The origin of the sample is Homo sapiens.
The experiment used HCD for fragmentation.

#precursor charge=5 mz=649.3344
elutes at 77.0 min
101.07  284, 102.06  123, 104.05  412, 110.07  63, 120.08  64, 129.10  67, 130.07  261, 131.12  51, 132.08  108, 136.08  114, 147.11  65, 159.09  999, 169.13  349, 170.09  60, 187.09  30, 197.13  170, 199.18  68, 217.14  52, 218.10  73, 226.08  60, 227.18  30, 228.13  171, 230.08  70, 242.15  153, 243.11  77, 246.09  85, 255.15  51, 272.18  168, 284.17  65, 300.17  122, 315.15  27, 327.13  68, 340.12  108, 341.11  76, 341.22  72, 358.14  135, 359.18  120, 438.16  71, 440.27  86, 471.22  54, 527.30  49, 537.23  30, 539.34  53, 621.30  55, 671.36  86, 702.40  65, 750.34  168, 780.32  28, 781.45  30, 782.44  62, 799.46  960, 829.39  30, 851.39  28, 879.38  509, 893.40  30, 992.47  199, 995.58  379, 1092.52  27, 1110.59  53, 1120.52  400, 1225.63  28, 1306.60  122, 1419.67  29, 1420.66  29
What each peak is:
101.07: imm(Q)
102.06: imm(E)
104.05: imm(M)
110.07: imm(H)
129.10: y1-H2O
136.08: imm(Y)
147.11: y1
159.09: imm(W)
169.13: int PV-CO
197.13: int PV
199.18: int LL-CO
218.10: int NM-CO
227.18: int LL
228.13: int LN
230.08: int ND
242.15: int LQ
243.11: int QN
246.09: int NM
272.18: int WL-CO
284.17: y2
300.17: int WL
315.15: int QW
327.13: int NDP
341.22: int LLN
358.14: int QND
359.18: int LNM
440.27: y3
471.22: int IQND
527.30: int WLLN
539.34: y4
621.30: b5
702.40: y5
750.34: b6
782.44: y6-NH3
799.46: y6
851.39: a7
879.38: b7
992.47: b8
995.58: y8
1092.52: a9
1120.52: b9
1306.60: b10
Possible peptides:
- VDRSYEELQWLLNMIQNDPVPYVRHK [near certain]
PTMs: none | Formula: C146H224N40O42S | Calculated mass: 3241.6343 Da | Protein match: Transcription initiation factor TFIID subunit 2 (TAF2, Q6P1X5) | Protein positions: 900-925 | Species: Homo sapiens | Precursor neutral mass: 3241.636 Da | Residues the ladder does not order: V1-Y5, L11-D18, P19-V20